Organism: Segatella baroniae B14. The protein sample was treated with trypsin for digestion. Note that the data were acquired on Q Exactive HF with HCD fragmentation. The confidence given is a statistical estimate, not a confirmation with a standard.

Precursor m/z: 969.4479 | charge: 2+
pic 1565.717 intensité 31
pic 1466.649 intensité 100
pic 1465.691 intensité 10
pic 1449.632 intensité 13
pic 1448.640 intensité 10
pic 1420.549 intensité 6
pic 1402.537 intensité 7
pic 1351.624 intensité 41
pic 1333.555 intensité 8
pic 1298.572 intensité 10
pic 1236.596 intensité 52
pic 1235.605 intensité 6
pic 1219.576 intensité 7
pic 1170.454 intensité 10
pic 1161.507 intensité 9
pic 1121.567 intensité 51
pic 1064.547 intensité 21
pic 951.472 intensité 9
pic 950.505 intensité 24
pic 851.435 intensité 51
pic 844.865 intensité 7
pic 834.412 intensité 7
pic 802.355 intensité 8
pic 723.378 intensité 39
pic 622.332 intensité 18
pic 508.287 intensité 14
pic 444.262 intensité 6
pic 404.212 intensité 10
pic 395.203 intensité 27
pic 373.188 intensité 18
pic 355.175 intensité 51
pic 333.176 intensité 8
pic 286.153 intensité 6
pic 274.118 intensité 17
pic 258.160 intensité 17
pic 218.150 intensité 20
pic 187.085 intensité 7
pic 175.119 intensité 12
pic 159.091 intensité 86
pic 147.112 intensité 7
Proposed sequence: VSWVDDN(+0.98)GNVQTNLGYR
Estimated confidence: 99%
Alternatives: n/a
Chemical formula: C83H124N24O30; Mass error: -5.3 ppm; Share of listed intensity explained: 84%; Protein: Glutamate dehydrogenase (PBR_2093, D8DY57); Taxon: Segatella baroniae; Precursor neutral mass: 1936.881 Da
Ion assignments: 159.091 W immonium, 175.119 y1, 258.160 internal-WV-CO, 274.118 internal-SW, 286.153 internal-WV, 355.175 b3-H2O, 373.188 b3, 395.203 y3, 508.287 y4, 622.332 y5, 723.378 y6, 834.412 y7-NH3, 851.435 y7, 950.505 y8, 1064.547 y9, 1121.567 y10, 1219.576 y11-NH3, 1236.596 y11, 1298.572 b12-H2O, 1351.624 y12, 1448.640 y13-H2O, 1449.632 y13-NH3, 1466.649 y13, 1565.717 y14